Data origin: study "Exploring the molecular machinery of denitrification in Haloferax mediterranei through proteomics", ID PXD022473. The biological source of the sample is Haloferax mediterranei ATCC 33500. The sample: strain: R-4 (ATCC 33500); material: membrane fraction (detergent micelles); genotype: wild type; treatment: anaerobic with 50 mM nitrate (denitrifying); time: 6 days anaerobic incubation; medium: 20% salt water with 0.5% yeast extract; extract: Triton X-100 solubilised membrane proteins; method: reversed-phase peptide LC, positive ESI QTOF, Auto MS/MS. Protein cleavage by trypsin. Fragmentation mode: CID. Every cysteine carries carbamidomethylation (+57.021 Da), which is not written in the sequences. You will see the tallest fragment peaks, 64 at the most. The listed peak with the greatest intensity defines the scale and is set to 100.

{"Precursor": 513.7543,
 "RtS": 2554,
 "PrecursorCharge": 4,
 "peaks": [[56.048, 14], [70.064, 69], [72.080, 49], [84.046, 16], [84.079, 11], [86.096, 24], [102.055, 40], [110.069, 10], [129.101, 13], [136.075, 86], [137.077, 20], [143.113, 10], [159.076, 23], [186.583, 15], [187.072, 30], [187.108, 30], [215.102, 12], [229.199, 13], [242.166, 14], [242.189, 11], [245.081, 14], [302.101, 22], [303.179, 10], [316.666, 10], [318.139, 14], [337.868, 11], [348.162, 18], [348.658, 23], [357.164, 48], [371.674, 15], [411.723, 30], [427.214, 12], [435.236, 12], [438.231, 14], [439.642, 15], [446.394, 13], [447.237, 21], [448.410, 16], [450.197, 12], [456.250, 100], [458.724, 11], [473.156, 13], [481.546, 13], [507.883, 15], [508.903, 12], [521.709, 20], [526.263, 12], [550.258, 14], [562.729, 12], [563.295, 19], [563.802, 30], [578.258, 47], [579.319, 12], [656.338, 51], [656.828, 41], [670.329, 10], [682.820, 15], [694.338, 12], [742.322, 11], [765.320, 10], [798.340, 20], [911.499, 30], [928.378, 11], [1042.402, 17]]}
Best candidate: YREEYGEDVPLRPDDKA - good
Mods: none; Error: +13.9 ppm; Intensity explained: 52%; Bond coverage: 6 of 16; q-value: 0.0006; Source protein: Gas vesicle protein C (gvpC, Q02228); Residues: 365-381; Taxon: Haloferax mediterranei; Observed mass: 2050.988 Da; Residues whose order the peaks leave open: Y1-E4, P10-A17
Peak identities: {"y8": 911.499, "y8^2": 456.250, "y10^2 +DV": 563.295, "y12^2 +GE": 656.338, "b4": 578.258, "b6 +YG": 798.340, "b8 +ED": 1042.402, "b8^2": 521.709, "y8-18^2": 447.237, "b9-17^2": 562.729, "a4": 550.258, "int GE-28": 159.076, "int GE": 187.072, "int DV-28": 187.108, "int DV": 215.102, "Imm-P": 70.064, "Imm-V": 72.080, "Imm-L/I": 86.096, "Imm-E": 102.055, "Imm-Y": 136.075, "Imm-Y 13C": 137.077}